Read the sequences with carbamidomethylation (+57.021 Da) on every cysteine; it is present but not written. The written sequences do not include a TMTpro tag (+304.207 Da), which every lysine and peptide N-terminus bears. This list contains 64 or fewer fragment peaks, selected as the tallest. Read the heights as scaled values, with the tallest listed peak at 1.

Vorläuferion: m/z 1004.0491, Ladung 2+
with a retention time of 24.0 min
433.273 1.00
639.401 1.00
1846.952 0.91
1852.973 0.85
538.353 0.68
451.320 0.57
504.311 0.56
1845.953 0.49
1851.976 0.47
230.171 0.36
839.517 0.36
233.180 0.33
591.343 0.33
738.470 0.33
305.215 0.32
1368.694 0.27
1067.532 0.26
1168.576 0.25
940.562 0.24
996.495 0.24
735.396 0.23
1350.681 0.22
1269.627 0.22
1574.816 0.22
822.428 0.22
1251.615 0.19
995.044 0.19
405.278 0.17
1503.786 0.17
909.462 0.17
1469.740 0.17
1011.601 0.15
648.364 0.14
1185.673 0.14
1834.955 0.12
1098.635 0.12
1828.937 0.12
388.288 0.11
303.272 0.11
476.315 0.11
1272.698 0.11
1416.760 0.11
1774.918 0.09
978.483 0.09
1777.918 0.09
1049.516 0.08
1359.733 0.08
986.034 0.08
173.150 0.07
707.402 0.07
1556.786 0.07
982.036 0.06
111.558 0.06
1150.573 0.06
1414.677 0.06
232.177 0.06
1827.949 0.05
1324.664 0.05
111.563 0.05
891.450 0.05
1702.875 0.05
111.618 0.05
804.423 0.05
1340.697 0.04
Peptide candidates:
1) QASGSSSSATTVTSK	99%
Theoretical neutral mass: 2006.0777 Da; Precursor mass error: +3.0 ppm; Share of listed intensity explained: 68%; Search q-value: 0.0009; From protein: Lysine-specific demethylase 3B (KDM3B, Q7LBC6); Species: Homo sapiens; Cleavage: one end was not made by the enzyme; Order not shown by the fragments: none
Peak identities: b1 = 433.27, y3 = 639.40, y2 = 538.35, y1 = 451.32, b2 = 504.31, y5 = 839.52, b3 = 591.34, y4 = 738.47, tag ion = 305.22, b12 = 1368.69, b9 = 1067.53, b10 = 1168.58, y6 = 940.56, b8 = 996.50, b5 = 735.40, b12-H2O = 1350.68, b11 = 1269.63, y14 = 1574.82, b6 = 822.43, b11-H2O = 1251.62, p-H2O²⁺ = 995.04, a1 = 405.28, y13 = 1503.79, b7 = 909.46, b13 = 1469.74, y7 = 1011.60, b4 = 648.36, y9 = 1185.67, y8 = 1098.64, a2 = 476.32, y10 = 1272.70, y12 = 1416.76, b8-H2O = 978.48, b9-H2O = 1049.52, y11 = 1359.73, a5 = 707.40, b14 = 1556.79, b10-H2O = 1150.57, b7-H2O = 891.45, b6-H2O = 804.42, a12 = 1340.70

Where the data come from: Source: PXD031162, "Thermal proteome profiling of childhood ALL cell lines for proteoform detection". The sample analysed here came from Homo sapiens. Experimental condition: material: cells; health: childhood B cell precursor acute lymphoblastic leukemia; extract: soluble protein after heat treatment; fraction: 57. Protease used: trypsin. Mass spectrometer Q Exactive HF, fragmentation HCD.